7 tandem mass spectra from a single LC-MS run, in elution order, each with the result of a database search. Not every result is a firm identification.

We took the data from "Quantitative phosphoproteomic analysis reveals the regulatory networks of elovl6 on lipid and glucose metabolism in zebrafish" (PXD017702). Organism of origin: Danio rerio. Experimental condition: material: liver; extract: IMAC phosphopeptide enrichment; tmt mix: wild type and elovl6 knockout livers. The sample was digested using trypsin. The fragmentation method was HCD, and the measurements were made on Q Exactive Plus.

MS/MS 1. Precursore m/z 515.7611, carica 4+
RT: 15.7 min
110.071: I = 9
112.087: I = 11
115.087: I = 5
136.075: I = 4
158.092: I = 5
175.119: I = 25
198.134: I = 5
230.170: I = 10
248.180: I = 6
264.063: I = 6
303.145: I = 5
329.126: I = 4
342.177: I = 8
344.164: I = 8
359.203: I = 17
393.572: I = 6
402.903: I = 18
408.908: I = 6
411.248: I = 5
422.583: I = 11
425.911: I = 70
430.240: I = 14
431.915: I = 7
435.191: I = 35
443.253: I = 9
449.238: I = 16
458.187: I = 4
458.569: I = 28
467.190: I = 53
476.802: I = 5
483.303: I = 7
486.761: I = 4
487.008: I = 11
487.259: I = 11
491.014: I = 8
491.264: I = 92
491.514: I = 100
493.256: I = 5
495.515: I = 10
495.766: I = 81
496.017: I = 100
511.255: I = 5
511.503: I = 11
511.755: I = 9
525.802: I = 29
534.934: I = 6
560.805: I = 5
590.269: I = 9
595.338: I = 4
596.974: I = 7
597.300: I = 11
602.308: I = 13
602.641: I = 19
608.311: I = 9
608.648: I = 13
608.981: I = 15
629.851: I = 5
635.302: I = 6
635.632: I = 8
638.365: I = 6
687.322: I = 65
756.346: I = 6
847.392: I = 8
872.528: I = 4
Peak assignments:
y_1 +R 175.12
y_3 +PS 359.20
y_4 +A 430.24
y_5 +C(+57.02) 590.27
y_6 +P 687.32
y_6(2+) 344.16
b_5(2+) 525.80
b_6(3+) +R 402.90
b_7(3+) +S(+79.97) 458.57
y_1-NH3 158.09
y_3-NH3 342.18
y_7-H3PO4 756.35
b_6-NH3(2+) 595.34
b_7-H3PO4(2+) 638.37
precursor-H3PO4(4+) 491.26
precursor-H2O(4+) 511.26
precursor-NH3(4+) 511.50
PC(+57.02)A internal 329.13
Imm-R-NH3 112.09
Imm-Y 136.08
intact tag 230.17
precursor-H3PO4(4+)+i 491.51
precursor-NH3(4+)+i 511.76
Peptide call: (+229.16)-QYK(+229.16)GDRS(+79.97)PC(+57.02)APSR (98%)
Precursor mass error: +3.7 ppm; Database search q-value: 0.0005; Source protein: Polypyrimidine tract-binding protein 1 (ptbp3, E7FB37); Protein's organism: Danio rerio

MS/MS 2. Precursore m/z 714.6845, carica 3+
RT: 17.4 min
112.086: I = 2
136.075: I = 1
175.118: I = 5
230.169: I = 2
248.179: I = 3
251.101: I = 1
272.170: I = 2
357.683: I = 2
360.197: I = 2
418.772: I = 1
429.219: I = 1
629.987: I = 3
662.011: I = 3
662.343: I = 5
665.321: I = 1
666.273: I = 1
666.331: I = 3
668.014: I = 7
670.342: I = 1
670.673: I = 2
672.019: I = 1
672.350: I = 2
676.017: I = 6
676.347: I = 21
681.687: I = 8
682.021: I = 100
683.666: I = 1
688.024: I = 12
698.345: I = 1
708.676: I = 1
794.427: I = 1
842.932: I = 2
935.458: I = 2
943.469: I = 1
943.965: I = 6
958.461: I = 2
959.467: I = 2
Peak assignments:
y_1 +R 175.12
y_3 +QG 360.20
y_4-H3PO4 429.22
y_6-H3PO4(2+) 357.68
b_10-H3PO4(2+) 842.93
precursor-H3PO4(3+) 682.02
precursor-H2O(3+) 708.68
YS internal 251.10
Imm-R-NH3 112.09
Imm-Y 136.08
intact tag 230.17
Peptide call: (+229.16)-K(+229.16)NYSSYERES(+79.97)QGR (80%); or something unlisted (20%)

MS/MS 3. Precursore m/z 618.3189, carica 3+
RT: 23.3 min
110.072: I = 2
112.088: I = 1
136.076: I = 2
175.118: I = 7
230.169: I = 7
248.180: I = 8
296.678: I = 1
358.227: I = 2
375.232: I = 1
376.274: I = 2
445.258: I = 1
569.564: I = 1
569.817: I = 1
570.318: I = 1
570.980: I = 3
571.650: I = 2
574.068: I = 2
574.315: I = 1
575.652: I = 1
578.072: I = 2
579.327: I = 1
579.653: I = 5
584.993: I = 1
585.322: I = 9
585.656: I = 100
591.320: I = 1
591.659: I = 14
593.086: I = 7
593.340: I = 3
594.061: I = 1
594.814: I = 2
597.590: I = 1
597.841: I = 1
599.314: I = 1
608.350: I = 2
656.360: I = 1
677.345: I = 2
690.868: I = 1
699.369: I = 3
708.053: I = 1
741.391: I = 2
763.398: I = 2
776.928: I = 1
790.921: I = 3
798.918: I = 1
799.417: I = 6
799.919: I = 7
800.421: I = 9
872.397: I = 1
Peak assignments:
y_1 +R 175.12
y_3 +TV 375.23
b_1 +(+229.16)-Q 358.23
b_2 +S 445.26
b_4 +MT 677.35
b_8(2+) 656.36
y_11-H3PO4(2+) 699.37
b_9-H3PO4(2+) 690.87
b_10-H3PO4(2+) 741.39
b_11-H3PO4(2+) 790.92
precursor-H3PO4(3+) 585.66
Imm-R-NH3 112.09
Imm-Y 136.08
intact tag 230.17
Peptide call: (+229.16)-QSMTYGGK(+229.16)S(+79.97)TVR (95%)
Precursor mass error: +1.6 ppm; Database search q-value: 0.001; Source protein: U4/U6 small nuclear ribonucleoprotein Prp31 (prpf31, Q7SXM7); Protein's organism: Danio rerio

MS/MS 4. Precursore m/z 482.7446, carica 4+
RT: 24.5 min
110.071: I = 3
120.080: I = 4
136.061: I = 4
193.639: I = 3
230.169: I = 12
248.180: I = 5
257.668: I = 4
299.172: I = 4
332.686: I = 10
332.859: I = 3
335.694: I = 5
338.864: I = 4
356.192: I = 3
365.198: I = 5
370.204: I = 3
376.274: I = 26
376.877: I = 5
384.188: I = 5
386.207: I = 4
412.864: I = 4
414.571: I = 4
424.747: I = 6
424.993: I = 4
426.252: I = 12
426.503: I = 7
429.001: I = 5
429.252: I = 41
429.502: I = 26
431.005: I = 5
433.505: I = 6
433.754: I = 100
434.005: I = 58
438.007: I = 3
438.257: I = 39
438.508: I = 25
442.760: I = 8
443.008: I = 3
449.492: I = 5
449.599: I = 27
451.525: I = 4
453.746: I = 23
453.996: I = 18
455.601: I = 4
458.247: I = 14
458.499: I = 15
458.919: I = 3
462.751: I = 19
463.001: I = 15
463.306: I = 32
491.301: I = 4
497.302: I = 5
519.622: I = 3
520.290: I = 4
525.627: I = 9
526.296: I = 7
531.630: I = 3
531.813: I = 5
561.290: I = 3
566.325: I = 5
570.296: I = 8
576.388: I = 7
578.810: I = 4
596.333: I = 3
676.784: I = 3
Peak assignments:
y_1 +K(+229.16) 376.27
y_2 +S 463.31
y_3 +L 576.39
y_6(2+) +RFN 497.30
b_1(2+) +(+229.16)-R 193.64
b_2(2+) +Q 257.67
b_8(2+) 676.78
b_8(3+) 451.53
y_7-H3PO4(2+) 531.81
b_4-H3PO4(2+) 335.69
precursor-H3PO4(4+) 458.25
Imm-F 120.08
intact tag 230.17
precursor-H3PO4(4+)+i 458.50
Peptide call: (+229.16)-RQSS(+79.97)S(+79.97)RFNLSK(+229.16) (70%); or (+229.16)-RQS(+79.97)SS(+79.97)RFNLSK(+229.16) (25%)
Source protein: Serine/threonine protein phosphatase 2A regulatory subunit (ppp2r5d, Q6NWX4); Protein's organism: Danio rerio

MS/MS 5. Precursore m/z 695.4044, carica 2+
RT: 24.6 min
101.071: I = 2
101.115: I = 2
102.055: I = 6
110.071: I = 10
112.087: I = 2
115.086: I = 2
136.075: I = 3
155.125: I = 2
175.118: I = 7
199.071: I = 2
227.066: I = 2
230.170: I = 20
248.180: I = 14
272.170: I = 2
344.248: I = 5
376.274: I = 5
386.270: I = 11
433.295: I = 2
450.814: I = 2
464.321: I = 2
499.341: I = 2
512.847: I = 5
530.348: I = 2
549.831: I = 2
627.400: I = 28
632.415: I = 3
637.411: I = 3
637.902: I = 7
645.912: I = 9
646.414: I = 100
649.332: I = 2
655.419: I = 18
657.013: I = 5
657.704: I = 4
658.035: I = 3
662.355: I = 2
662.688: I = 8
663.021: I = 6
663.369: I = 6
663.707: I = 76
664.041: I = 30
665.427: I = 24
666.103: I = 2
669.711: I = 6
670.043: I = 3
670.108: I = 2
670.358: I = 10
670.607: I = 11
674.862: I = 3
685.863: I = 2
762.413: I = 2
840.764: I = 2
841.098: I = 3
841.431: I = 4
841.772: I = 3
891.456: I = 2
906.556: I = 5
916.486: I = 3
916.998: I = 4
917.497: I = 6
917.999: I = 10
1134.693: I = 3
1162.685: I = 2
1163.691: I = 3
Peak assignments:
y_1 +K(+229.16) 376.27
y_2 +G 433.30
y_3 +P 530.35
y_4 +P 627.40
b_1 +(+229.16)-R 386.27
y_7-H3PO4 906.56
b_4-H3PO4 665.43
precursor-H3PO4(2+) 646.41
Imm-R-NH3 112.09
intact tag 230.17
Peptide call: (+229.16)-RPLS(+79.97)PPGK(+229.16) (99%)
Precursor mass error: -0.3 ppm; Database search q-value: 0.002; Source protein: Msx2-interacting protein (si:ch1073-335m2.2, F1Q618); Protein's organism: Danio rerio

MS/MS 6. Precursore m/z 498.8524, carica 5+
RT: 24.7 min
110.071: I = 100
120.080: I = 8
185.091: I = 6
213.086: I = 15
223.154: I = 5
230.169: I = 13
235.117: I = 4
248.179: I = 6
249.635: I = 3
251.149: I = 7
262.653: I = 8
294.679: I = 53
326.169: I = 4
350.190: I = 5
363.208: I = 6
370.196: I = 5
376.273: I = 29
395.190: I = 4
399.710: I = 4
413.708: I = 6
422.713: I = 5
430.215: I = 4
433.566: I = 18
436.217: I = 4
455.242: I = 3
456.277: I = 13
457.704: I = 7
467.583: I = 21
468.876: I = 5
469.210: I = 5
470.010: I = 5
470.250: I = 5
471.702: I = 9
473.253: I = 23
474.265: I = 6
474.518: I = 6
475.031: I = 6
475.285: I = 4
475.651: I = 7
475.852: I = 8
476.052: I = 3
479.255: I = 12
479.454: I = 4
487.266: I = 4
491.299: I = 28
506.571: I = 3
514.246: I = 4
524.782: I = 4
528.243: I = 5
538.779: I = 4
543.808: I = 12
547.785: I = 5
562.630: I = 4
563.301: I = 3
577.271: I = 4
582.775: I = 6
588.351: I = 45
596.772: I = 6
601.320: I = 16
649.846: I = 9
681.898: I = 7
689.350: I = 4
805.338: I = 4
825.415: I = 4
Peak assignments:
y_1 +K(+229.16) 376.27
y_2 +D 491.30
y_3 +P 588.35
y_3(2+) 294.68
y_4(2+) +H 363.21
y_6(2+) +FT 487.27
y_7(2+) +L 543.81
y_8(2+) +D 601.32
y_9(2+) +P 649.85
y_9(3+) 433.57
y_10(3+) +H 479.26
y_12(3+) +HL 562.63
b_5 805.34
b_6(2+) +H 471.70
b_7(2+) +L 528.24
b_8(2+) +H 596.77
b_10(3+) +PD 468.88
b_11(3+) +L 506.57
b_3-H3PO4 473.25
b_6-H3PO4(2+) 422.71
b_8-H3PO4(2+) 547.79
PD-CO internal 185.09
PD internal 213.09
HL-CO internal 223.15
PH internal 235.12
HL internal 251.15
PDL internal 326.17
Imm-H 110.07
Imm-F 120.08
intact tag 230.17
b_10(3+)+i 469.21
Peptide call: (+229.16)-SSS(+79.97)PHHLHPDLFTHPDK(+229.16) (70%); or (+229.16)-SS(+79.97)SPHHLHPDLFTHPDK(+229.16) (15%); or (+229.16)-S(+79.97)SSPHHLHPDLFTHPDK(+229.16) (10%)
Source protein: Rho/rac guanine nucleotide exchange factor (GEF) 18a (arhgef18a, A0ACD6B6M1); Protein's organism: Danio rerio

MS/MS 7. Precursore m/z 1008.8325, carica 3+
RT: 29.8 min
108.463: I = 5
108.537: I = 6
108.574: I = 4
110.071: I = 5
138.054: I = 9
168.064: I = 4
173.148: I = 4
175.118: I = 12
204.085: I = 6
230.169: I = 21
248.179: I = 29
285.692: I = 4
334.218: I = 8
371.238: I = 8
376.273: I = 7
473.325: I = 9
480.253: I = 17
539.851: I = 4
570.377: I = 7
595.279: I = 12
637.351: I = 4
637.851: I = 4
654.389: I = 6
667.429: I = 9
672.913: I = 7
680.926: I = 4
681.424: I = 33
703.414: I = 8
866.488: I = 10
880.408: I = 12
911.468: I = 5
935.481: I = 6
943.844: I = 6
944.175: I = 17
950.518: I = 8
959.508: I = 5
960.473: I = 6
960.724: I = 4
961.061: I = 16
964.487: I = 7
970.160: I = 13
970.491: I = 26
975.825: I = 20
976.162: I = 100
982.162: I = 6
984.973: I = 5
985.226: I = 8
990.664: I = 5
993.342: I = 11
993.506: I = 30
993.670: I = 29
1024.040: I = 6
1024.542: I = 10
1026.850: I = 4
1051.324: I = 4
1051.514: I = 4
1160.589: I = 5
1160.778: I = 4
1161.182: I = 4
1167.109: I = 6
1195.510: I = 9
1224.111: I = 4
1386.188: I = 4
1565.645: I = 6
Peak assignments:
y_1 +R 175.12
y_4 +AFS 480.25
y_5 +D 595.28
y_8 +GLD 880.41
y_11 +AED 1195.51
b_7(2+) 681.42
y_14-H3PO4 1565.65
b_7-NH3(2+) 672.91
b_10-H3PO4(2+) 866.49
b_13-H3PO4(2+) 1024.04
b_17-H3PO4(2+) 1224.11
precursor-H3PO4(3+) 976.16
Imm-H 110.07
intact tag 230.17
b_13-H3PO4(2+)+i 1024.54
Peptide call: (+229.16)-RRPIK(+229.16)HDS(+79.97)WDAEDGLDDAFSR (90%)
Precursor mass error: +3.3 ppm; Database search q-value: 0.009; Source protein: Low density lipoprotein receptor adapter protein 1 isoform X1 (si:dkey-71h2.2, A0A2R8PYX4); Protein's organism: Danio rerio